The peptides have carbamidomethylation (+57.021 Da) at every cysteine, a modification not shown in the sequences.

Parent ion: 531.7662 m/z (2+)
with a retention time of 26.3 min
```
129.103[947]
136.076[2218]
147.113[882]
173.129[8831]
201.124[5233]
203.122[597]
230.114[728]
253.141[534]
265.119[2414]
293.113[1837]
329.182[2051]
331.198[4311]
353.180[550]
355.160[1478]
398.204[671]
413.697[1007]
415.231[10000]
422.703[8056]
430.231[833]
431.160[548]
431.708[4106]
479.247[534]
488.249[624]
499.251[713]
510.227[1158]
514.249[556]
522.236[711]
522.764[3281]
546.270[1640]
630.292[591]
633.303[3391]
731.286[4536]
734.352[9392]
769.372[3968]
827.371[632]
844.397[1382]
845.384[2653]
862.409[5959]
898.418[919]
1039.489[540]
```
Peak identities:
  415.23 y_4
  734.35 y_7
  173.13 a_2
  422.70 y_8-18^2
  862.41 y_8
  201.12 b_2
  431.71 y_8^2
  633.30 y_6
  522.76 precursor-18^2
  845.38 y_8-17
  329.18 b_3
  546.27 y_5
  844.40 y_8-18
  129.10 y_1-18
  898.42 b_9-18
  147.11 y_1
  430.23 b_4
  230.11 int. QT
  499.25 b_5-18
  398.20 y_4-17
  488.25 y_9^2
  630.29 b_6-18
  479.25 y_9-18^2
Suggested sequence: SLQTSMPGNK
Conf.: 99%
PTMs: none; Theoretical neutral mass: 1061.5175 Da; Precursor mass error: +0.3 ppm; Bonds covered: 7 of 9; Protein: Ameloblastin (AMBN, Q9NP70); Location: 422-431; Taxon: Homo sapiens

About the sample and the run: The sample was sourced from Homo sapiens. Fragmentation used: HCD.